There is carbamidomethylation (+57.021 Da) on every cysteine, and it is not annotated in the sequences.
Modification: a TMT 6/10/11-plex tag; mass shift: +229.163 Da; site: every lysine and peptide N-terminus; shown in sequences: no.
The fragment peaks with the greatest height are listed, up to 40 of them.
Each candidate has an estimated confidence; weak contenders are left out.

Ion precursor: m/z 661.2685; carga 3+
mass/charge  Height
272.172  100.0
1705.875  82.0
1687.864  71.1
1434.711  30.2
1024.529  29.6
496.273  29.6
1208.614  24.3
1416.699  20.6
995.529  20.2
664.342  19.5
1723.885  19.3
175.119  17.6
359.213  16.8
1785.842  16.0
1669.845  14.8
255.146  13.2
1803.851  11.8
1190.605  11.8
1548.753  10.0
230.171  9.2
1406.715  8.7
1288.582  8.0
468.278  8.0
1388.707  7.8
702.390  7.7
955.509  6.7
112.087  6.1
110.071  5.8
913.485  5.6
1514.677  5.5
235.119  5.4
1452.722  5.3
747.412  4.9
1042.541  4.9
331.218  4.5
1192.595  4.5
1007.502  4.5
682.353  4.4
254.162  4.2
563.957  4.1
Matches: {"EHPHS(+79.97)RS(+79.97)PS(+79.97)PEPR": "90%"}
Elemental formula: C71[13C]4H120N24[15N]O32P3; Precursor error: -0.6 ppm; Explained intensity: 35%; Protein: Tight junction protein 2 (TJP2, Q9UDY2); Position in protein: 288-300; Protein's organism: Homo sapiens
Marked peaks: 175.119 (y1), 272.172 (y2), 359.213 (b1), 496.273 (b2), 254.162 (y2-H2O), 255.146 (y2-NH3), 664.342 (y6-H3PO4), 955.509 (b6-H3PO4), 331.218 (a1), 468.278 (a2), 110.071 (Imm-H), 112.087 (Imm-R-NH3), 230.171 (intact tag)

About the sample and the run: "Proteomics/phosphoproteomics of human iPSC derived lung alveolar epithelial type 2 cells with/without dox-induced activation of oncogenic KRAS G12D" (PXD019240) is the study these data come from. This one is from Homo sapiens. Sample conditions: strain: iPSC line with NKX2-1 GFP and SFTPC tdTomato reporters; material: iPSC-derived alveolar epithelial type 2 cells; genotype: doxycycline-inducible KRAS G12D in AAVS1; extract: phosphopeptide enrichment; tmt mix: doxycycline vs vehicle. The proteins had been digested by trypsin. Acquisition instrument: Q Exactive HF-X. Charge deconvolution was applied to those fragments whose charge was readable.